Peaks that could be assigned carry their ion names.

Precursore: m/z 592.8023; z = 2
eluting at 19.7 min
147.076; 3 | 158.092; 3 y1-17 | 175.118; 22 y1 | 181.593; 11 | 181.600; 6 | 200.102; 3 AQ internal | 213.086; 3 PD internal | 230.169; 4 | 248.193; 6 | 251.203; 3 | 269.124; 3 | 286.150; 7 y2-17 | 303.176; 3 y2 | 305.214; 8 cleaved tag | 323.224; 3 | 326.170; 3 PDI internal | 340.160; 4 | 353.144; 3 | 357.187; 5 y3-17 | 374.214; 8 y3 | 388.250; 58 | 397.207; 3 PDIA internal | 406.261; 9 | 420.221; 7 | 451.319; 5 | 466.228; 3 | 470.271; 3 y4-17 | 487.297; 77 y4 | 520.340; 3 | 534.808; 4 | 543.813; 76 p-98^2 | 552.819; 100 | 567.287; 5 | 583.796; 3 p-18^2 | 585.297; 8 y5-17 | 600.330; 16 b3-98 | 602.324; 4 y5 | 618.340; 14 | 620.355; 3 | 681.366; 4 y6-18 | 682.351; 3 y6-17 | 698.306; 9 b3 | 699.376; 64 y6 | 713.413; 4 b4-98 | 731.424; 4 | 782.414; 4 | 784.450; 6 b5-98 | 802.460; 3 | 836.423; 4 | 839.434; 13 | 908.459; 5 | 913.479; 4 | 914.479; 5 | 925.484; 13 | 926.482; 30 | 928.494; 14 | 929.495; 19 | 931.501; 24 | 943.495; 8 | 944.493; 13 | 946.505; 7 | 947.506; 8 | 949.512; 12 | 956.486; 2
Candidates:
1. (+304.21)-T(+79.97)PDIAQR	0.99
Mods: a TMTpro tag on the N-terminus and phosphorylation on T1
Elemental formula: C41[13C]7H83N12[15N]2O18P
Theoretical neutral mass: 1183.5923 Da
Cleavages seen: 6 of 6
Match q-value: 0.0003
From protein: STE20/SPS1-related proline-alanine-rich protein kinase (Stk39, Q9Z1W9)
Neutral mass: 1183.590 Da
Residues the ladder does not order: none

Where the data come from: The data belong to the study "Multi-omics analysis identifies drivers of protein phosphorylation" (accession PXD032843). The sample is from Mus musculus. Experimental condition: strain: Collaborative Cross strains (mixed in multiplex); material: heart; treatment: fasted 6 hours; extract: Fe-NTA phosphopeptide enrichment; multiplexed samples: male and female mice of 58 Collaborative Cross strains plus pooled reference. Digest: trypsin. The fragmentation method was HCD.